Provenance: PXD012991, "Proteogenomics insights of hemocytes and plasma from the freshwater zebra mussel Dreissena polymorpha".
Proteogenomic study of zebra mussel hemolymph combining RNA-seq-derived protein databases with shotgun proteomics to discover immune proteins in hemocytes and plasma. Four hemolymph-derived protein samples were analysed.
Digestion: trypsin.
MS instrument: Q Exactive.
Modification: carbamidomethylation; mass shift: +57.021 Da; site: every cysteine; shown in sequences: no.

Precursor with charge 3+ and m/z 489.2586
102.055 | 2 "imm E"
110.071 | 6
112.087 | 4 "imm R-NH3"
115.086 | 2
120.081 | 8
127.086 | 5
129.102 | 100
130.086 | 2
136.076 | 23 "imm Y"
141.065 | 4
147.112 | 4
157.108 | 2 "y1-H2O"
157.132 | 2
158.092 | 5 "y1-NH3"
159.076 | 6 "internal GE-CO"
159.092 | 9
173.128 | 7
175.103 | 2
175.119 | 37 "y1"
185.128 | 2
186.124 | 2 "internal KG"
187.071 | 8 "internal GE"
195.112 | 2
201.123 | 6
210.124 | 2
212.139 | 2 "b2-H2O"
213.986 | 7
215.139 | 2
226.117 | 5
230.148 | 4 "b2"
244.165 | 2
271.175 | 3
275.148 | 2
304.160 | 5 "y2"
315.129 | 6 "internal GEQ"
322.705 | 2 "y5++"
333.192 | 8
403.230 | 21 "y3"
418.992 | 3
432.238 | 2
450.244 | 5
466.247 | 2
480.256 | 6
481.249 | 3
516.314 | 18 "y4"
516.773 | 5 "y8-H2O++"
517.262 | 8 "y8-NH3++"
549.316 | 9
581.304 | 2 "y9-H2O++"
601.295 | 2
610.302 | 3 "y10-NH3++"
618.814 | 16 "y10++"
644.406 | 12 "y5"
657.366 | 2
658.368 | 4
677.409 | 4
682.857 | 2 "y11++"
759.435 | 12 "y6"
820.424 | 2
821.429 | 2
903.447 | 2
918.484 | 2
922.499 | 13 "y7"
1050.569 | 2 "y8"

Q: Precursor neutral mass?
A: Result 1464.754 Da; calc: (m/z − 1.00728) × 3.

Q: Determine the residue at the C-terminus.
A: R, arginine.

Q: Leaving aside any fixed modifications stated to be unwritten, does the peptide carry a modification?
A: None.

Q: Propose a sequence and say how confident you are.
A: TKGEQYDKIVER
Assignment confidence: high, 99%

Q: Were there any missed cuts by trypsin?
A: Uncut after K2 and K8; total 2.

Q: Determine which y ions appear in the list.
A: y1, y2, y3, y4, y5, y6, y7, y8, y10 and y11.